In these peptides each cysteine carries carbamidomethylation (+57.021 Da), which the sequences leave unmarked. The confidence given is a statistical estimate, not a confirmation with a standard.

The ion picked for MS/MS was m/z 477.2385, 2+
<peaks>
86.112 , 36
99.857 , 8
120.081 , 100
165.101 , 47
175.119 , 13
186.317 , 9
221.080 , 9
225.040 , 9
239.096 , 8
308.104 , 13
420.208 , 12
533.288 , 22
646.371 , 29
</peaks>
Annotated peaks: 175.119 [y1], 420.208 [y3], 533.288 [y4], 646.371 [y5], 308.104 [b2], 120.081 [imm F]
Possible identities:
#1 FCLLMNR 0.99
Modifications: only the fixed ones
Calculated monoisotopic mass: 952.4623 Da
Precursor mass error: +0.2 ppm
Source protein: ABC transporter, ATP-binding protein (SP_0770, A0A0H2UPF2)
Position in protein: 450-456
Organism: Streptococcus pneumoniae
Measured neutral mass: 952.462 Da
Order not fixed by the main ion series: F1-C2, M5-N6

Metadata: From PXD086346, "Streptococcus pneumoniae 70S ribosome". Organism(s): Streptococcus pneumoniae TIGR4. Experimental condition: strain: TIGR4; material: purified 70S ribosome; extract: in-gel trypsin digest, three gel slices. The protease used was trypsin. Recorded on Q Exactive HF.